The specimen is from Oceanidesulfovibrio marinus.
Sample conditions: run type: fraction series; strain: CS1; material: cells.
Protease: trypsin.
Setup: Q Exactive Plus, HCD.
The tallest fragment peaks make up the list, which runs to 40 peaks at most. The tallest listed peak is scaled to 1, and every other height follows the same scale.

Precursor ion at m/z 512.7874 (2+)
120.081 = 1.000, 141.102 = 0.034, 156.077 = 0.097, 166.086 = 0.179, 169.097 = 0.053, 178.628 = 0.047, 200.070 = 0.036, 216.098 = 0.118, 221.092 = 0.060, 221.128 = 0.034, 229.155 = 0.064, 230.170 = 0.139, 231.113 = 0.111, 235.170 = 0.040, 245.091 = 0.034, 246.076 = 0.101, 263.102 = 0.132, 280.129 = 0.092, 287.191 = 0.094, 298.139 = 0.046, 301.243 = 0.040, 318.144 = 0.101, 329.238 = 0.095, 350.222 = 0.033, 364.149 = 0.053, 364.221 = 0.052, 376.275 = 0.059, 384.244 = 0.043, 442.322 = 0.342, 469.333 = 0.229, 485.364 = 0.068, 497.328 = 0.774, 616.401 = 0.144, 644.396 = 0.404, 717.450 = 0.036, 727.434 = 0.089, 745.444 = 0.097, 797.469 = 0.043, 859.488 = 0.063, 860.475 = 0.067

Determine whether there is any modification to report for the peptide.
Yep: a TMT 6/10/11-plex tag on the N-terminus.

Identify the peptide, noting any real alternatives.
[TMT6plex]-GPIFTNF - 0.99

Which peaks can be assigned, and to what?
120.081: F immonium, 166.086: y1, 216.098: internal TN, 230.170: cleaved tag, 263.102: y2-17, 280.129: y2, 287.191: b1, 364.149: y3-17, 384.244: b2, 469.333: a3, 497.328: b3, 616.401: a4, 644.396: b4, 717.450: a5, 727.434: b5-18, 745.444: b5, 859.488: b6

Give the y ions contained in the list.
y1 and y2.